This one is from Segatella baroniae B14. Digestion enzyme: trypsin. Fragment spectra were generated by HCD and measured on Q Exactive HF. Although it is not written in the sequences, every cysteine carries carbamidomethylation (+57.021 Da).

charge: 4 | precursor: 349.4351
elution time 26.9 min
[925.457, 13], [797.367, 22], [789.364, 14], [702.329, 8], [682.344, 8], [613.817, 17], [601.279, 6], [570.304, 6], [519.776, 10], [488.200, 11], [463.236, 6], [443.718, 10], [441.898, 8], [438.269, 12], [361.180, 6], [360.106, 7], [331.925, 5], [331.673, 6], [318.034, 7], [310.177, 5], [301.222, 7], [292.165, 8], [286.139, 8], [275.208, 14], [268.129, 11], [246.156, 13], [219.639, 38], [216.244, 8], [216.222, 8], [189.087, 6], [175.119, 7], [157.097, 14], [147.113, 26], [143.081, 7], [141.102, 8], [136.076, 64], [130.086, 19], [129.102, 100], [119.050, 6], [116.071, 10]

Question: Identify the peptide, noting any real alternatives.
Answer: APSTLKDEDYKK, very strong

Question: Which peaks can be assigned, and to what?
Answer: 129.102 y_1-H2O+, 130.086 y_1-NH3+, 136.076 immonium Y, 141.102 a_2+, 147.113 y_1+, 189.087 int ST, 219.639 y_3++, 268.129 int PST-H2O, 275.208 y_2+, 286.139 int PST, 292.165 int YK, 331.673 y_11++++, 331.925 y_11++++ isotope, 360.106 int DED, 438.269 y_3+, 441.898 y_11+++, 463.236 y_7++, 488.200 int KDED, 519.776 y_8++, 570.304 y_9++, 613.817 y_10++, 682.344 y_5+, 797.367 y_6+, 925.457 y_7+